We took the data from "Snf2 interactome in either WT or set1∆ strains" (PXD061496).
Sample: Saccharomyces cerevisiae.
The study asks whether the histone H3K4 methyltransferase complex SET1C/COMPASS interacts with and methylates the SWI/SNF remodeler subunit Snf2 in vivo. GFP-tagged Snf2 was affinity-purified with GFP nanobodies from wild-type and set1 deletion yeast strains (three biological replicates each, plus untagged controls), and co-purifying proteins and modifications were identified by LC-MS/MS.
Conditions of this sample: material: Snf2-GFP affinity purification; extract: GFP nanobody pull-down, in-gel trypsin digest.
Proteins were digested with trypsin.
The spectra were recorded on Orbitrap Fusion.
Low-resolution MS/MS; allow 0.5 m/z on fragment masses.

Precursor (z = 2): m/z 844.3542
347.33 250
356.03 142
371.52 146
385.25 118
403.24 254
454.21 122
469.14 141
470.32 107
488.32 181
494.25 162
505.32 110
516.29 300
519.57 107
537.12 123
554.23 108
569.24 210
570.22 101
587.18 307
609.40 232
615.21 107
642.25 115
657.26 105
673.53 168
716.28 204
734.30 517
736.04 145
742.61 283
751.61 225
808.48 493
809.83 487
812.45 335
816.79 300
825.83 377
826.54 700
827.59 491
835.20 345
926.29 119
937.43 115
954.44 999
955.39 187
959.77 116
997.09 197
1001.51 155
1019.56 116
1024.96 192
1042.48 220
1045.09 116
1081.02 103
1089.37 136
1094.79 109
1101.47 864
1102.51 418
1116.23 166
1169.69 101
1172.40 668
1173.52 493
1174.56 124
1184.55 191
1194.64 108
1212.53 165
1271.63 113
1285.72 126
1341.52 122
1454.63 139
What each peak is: 347.33 -> y3+ +LSK; 494.25 -> y4+ +F; 609.40 -> y5+ +D; 954.44 -> y8+ +N(+0.98)DD; 1101.47 -> y9+ +M(+15.99); 1172.40 -> y10+ +A; 1285.72 -> y11+ +L; 751.61 -> y13++ +TD; 403.24 -> b4+; 516.29 -> b5+ +L; 734.30 -> b7+ +AM(+15.99); 1341.52 -> b12+; 1454.63 -> b13+ +L; 937.43 -> y8-NH3+; 385.25 -> b4-H2O+; 569.24 -> b6-H2O+; 716.28 -> b7-H2O+; 488.32 -> a5+; 587.18 -> b6+ or y10++; 835.20 -> p-H2O++; 570.22 -> b6-H2O+ isotope; 955.39 -> y8+ isotope; 1102.51 -> y9+ isotope; 1173.52 -> y10+ isotope
Assignment: ADTDLAM(+15.99)N(+0.98)DDDFLSK
Posterior probability: 0.95
Modified residues: oxidation on M7 and deamidation on N8; Chemical formula: C69H106N16O31S; Precursor error: +0.5 ppm; Intensity explained: 49%; Cleavages seen: 9 of 14; Protein match: Transcription regulatory protein SNF2 (SNF2, P22082); Location: 1427-1441; Species: Saccharomyces cerevisiae